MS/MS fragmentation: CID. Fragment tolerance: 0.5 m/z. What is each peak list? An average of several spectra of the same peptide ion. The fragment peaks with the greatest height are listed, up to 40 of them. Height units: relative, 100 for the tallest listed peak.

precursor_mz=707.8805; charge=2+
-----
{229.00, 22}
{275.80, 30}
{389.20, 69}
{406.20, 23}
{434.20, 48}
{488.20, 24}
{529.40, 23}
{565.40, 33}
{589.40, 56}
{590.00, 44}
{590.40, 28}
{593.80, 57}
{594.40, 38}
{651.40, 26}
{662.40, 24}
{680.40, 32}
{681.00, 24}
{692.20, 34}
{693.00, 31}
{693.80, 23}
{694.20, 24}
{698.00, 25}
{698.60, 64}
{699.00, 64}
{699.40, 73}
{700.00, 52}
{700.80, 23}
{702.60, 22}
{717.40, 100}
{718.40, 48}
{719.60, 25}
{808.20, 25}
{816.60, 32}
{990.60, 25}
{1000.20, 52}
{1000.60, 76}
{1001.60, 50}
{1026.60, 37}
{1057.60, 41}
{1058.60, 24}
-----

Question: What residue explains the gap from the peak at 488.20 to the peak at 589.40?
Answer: Gap: 101.20 | Match: threonine (T) | Residue mass: 101.05

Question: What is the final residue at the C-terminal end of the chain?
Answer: The residue is arginine (R).

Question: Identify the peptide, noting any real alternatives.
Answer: LDEGPSVQTVLTR (near certain, 99%)

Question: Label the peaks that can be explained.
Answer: y6 717.40, y9 1000.60, y3 389.20, precursor-H2O 2+ 699.00, y11 2+ 593.80, y5 589.40, y9 M+1 1001.60, y6 M+1 718.40, y10 1057.60, b10 1026.60, y7 816.60, y12 2+ 651.40, b8-H2O 808.20, y10 M+1 1058.60, y4 488.20, y10 2+ 529.40, b2 229.00

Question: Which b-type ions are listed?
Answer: b2 and b10.

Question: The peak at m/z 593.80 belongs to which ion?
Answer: The ion y11 2+ accounts for m/z 593.80: the last 11 residues (EGPSVQTVLTR), charge 2+.